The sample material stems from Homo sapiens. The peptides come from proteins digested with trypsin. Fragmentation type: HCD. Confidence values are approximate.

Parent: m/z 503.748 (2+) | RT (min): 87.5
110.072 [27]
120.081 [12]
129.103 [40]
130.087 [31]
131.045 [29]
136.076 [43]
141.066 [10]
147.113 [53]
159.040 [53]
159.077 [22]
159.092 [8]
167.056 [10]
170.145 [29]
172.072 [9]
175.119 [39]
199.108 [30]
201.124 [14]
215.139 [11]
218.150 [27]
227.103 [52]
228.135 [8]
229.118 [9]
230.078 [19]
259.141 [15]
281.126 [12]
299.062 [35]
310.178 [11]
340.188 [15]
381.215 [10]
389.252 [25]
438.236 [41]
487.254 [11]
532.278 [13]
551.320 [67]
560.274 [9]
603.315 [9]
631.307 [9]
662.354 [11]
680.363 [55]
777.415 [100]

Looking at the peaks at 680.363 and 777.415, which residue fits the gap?
The residue matching the gap of 97.052 is proline (P), residue mass 97.053.

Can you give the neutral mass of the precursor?
1005.481 Da, where the mass equals 2 times (m/z − 1.00728).

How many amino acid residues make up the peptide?
Its length is 9 residues.

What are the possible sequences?
[+43.0058]-DAPELGYAK [99%]

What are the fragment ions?
129.103 (y1-H2O); 130.087 (y1-NH3); 131.045 (a1); 136.076 (immonium Y); 147.113 (y1); 159.040 (b1); 199.108 (internal PE-CO); 201.124 (y2-NH3); 218.150 (y2); 227.103 (internal PE); 230.078 (b2); 340.188 (internal PEL); 381.215 (y3); 438.236 (y4); 551.320 (y5); 560.274 (internal PELGY); 631.307 (internal PELGYA); 662.354 (y6-H2O); 680.363 (y6); 777.415 (y7)

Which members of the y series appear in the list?
y1, y2, y3, y4, y5, y6 and y7.